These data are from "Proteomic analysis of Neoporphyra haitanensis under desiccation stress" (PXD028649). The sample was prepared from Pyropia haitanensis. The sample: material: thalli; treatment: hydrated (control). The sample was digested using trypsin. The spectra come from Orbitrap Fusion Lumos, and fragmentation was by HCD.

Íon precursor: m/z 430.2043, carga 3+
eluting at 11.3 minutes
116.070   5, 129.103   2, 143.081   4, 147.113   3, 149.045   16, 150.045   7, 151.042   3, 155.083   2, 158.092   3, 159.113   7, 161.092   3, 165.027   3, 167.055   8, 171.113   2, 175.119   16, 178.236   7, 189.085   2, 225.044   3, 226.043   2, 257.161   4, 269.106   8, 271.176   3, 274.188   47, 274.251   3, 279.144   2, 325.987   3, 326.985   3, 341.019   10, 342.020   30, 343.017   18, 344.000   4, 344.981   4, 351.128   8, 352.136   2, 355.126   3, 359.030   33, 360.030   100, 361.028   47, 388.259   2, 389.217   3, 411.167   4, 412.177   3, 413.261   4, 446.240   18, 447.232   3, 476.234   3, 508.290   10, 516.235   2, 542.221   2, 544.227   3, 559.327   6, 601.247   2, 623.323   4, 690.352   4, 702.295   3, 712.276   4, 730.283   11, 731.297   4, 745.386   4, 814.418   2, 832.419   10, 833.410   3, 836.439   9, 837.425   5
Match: STMHSGELGDVR (confidence 0.99)
Formula: C51H85N17O20S
Cleavages seen: 9 of 11
Order not shown by the fragments: S1-T2, M3-H4
Fragment annotation: 158.092 (y1-NH3), 161.092 (a2), 175.119 (y1), 189.085 (b2), 257.161 (y2-NH3), 274.188 (y2), 389.217 (y3), 411.167 (HSGE internal), 446.240 (y4), 476.234 (y9-H2O++), 544.227 (b5), 559.327 (y5), 601.247 (b6), 702.295 (a7), 712.276 (b7-H2O), 730.283 (b7), 745.386 (y7), 814.418 (y8-H2O), 832.419 (y8)